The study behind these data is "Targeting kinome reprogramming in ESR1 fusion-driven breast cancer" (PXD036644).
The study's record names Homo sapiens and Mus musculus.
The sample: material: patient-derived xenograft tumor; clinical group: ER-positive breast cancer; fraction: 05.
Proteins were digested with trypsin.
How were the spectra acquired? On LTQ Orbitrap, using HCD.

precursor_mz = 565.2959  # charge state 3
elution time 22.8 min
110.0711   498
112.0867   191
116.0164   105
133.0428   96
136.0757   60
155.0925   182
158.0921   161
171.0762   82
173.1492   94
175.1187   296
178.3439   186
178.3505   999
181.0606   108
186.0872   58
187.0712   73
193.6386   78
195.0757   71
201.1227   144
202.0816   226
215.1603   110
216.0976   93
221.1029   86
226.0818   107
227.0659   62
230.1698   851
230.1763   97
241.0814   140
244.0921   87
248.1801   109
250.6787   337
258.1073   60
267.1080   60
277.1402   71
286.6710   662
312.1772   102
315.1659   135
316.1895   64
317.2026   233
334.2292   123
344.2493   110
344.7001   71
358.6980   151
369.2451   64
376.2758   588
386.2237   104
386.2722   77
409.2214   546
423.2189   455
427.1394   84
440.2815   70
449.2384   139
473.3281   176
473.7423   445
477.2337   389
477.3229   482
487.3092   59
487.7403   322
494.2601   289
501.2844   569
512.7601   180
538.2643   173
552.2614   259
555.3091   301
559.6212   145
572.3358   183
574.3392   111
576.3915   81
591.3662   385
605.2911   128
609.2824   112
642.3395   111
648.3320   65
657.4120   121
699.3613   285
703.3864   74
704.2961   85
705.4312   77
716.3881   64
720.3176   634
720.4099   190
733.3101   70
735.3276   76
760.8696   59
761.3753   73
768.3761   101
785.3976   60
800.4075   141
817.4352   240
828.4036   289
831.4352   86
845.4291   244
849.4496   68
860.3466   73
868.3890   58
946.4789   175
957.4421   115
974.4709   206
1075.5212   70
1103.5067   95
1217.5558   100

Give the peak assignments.
* 376.28 = y1 +K[+229.1629]
* 477.32 = y2 +T
* 591.37 = y3 +N
* 720.41 = y4 +E
* 849.45 = y5 +E
* 386.27 = b1 +[+229.1629]-R
* 193.64 = b1(2+)
* 572.34 = b3 +AD
* 286.67 = b3(2+)
* 716.39 = b5 +SG
* 358.70 = b5(2+)
* 845.43 = b6 +E
* 423.22 = b6(2+)
* 974.47 = b7 +E
* 487.74 = b7(2+)
* 1103.51 = b8 +E
* 552.26 = b8(2+)
* 1217.56 = b9 +N
* 609.28 = b9(2+)
* 574.34 = y3-NH3
* 703.39 = y4-NH3
* 831.44 = y5-H2O
* 440.28 = b2-NH3
* 555.31 = b3-NH3
* 642.34 = b4-NH3
* 699.36 = b5-NH3
* 828.40 = b6-NH3
* 957.44 = b7-NH3
* 817.44 = a6
* 946.48 = a7
* 1075.52 = a8
* 559.62 = precursor-NH3(3+)
* 112.09 = imm R-NH3
* 230.17 = intact tag

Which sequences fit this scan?
[+229.1629]-RADSGEEENTK[+229.1629] [0.99]

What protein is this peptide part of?
Protein PBDC1 (PBDC1, Q9BVG4, Homo sapiens), residues 178 to 188.

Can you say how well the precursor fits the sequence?
The calculated m/z comes out at 565.2968, for an error of -1.5 ppm.